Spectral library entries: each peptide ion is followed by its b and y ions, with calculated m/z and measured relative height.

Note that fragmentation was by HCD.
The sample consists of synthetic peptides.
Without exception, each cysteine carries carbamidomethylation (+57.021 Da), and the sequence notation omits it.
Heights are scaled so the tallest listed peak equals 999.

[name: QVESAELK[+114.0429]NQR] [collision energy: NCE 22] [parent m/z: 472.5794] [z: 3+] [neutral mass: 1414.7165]
#m/z	Height	Ion
175.119	100	y1
209.114	20	y3^2
228.134	120	b2
303.178	140	y2
330.183	509	y4^2
357.177	30	b3
386.725	629	y5^2
417.220	949	y3
451.246	270	y6^2
486.765	370	y7^2
500.259	30	b8^2
515.246	50	b5
530.281	949	y8^2
557.280	30	b9^2
594.802	999	y9^2
644.289	160	b6
659.358	440	y4
757.373	80	b7
772.442	190	y5
901.485	80	y6

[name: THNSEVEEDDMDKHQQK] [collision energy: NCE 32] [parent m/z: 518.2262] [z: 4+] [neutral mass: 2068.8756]
#m/z	Height	Ion
147.113	80	y1
239.114	390	b2
275.171	70	y2
285.119	80	b5^2
334.654	10	b6^2
334.696	50	y5^2
343.831	10	y8^3
353.157	180	b3
382.173	20	y9^3
392.209	40	y6^2
403.230	60	y3
440.189	270	b4
457.729	160	y7^2
515.243	200	y8^2
540.289	210	y4
569.231	999	b5
572.756	370	y9^2
573.249	280	y14^3
637.278	549	y10^2
668.384	70	y5
701.799	559	y11^2
751.333	140	y12^2
783.411	100	y6
797.342	80	b7
914.451	60	y7
1029.478	30	y8
1144.505	30	y9

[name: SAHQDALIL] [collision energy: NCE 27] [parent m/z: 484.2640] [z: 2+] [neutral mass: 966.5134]
#m/z	Height	Ion
132.102	240	y1
245.186	160	y2
296.135	30	b3
305.633	20	b6^2
362.175	30	b7^2
424.194	40	b4
539.221	60	b5
610.258	430	b6
723.342	999	b7
836.426	140	b8

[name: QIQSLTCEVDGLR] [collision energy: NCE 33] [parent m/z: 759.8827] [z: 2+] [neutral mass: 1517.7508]
#m/z	Height	Ion
175.119	204	y1
242.150	569	b2
288.203	21	y2
345.224	999	y3
370.208	226	b3
424.700	21	y7^2
457.241	43	b4
460.251	193	y4
475.224	32	y8^2
559.320	193	y5
688.362	193	y6
848.393	419	y7
949.441	967	y8
1062.525	301	y9
1149.557	655	y10
1277.615	537	y11

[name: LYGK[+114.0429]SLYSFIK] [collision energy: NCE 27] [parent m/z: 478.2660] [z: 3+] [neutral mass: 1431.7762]
#m/z	Height	Ion
147.113	210	y1
247.652	20	y4^2
260.197	170	y2
277.155	300	b2
288.661	40	b4^2
329.184	120	y5^2
332.177	20	b5^2
334.176	30	b3
385.726	20	y6^2
388.719	30	b6^2
407.265	140	y3
494.297	679	y4
550.311	280	y8^2
576.314	50	b4
578.822	410	y9^2
657.361	999	y5
660.353	460	y10^2
663.346	150	b5
770.445	170	y6
776.430	100	b6
857.477	460	y7
1099.615	10	y8
1156.636	10	y9
1173.594	20	b9

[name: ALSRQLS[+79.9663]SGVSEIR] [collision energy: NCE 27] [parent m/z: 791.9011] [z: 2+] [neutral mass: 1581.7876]
#m/z	Height	Ion
175.119	490	y1
185.128	50	b2
288.203	999	y2
417.246	100	y3
428.262	210	b4
504.278	400	y4
556.320	130	b5
603.346	110	y5
660.367	200	y6
669.404	320	b6
699.840	210	y12^2
747.400	919	y7
914.398	200	y8
1079.525	230	b10
1295.599	230	b12
1408.683	100	b13